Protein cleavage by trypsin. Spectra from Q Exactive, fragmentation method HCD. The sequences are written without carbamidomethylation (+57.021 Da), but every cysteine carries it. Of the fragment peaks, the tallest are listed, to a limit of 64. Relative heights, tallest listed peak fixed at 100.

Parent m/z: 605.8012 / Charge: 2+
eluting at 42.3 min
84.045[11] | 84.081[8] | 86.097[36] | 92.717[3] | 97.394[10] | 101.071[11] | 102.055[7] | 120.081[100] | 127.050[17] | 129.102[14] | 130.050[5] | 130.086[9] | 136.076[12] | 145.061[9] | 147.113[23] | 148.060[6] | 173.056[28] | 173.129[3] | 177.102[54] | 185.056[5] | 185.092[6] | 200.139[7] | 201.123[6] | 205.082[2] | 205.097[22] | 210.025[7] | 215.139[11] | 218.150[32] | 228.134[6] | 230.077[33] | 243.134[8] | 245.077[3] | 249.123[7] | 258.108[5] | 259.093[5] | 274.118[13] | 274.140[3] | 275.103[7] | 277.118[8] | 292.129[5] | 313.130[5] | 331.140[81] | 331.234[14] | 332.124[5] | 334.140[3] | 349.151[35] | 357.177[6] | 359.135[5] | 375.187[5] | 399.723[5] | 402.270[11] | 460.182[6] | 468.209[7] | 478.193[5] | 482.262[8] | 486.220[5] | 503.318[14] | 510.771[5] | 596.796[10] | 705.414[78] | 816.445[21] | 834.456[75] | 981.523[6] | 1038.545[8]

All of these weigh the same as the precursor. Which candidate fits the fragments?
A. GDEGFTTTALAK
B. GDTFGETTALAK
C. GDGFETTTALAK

C, sequence GDGFETTTALAK. The b and y ion matches total 8 for A, 8 for B and 11 for C.

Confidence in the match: 99%
Peak assignments:
| m/z | ion |
|---|---|
| 147.113 | y1 +K |
| 218.150 | y2 +A |
| 331.234 | y3 +L |
| 402.270 | y4 +A |
| 503.318 | y5 +T |
| 705.414 | y7 +TT |
| 834.456 | y8 +E |
| 981.523 | y9 +F |
| 1038.545 | y10 +G |
| 173.056 | b2 +GD |
| 230.077 | b3 +G |
| 129.102 | y1-H2O |
| 130.086 | y1-NH3 |
| 200.139 | y2-H2O |
| 201.123 | y2-NH3 |
| 816.445 | y8-H2O |
| 482.262 | y9-H2O++ |
| 510.771 | y10-H2O++ |
| 359.135 | b4-H2O |
| 145.061 | a2 |
| 596.796 | precursor-H2O++ |
| 177.102 | internal GF-CO |
| 205.097 | internal GF |
| 249.123 | internal FE-CO |
| 274.140 | internal TTA |
| 277.118 | internal FE |
| 334.140 | internal GFE |
| 375.187 | internal TTTA |
| 84.045 | immonium E-H2O |
| 84.081 | immonium K-NH3 |
| 86.097 | immonium L/I |
| 102.055 | immonium E |
| 120.081 | immonium F |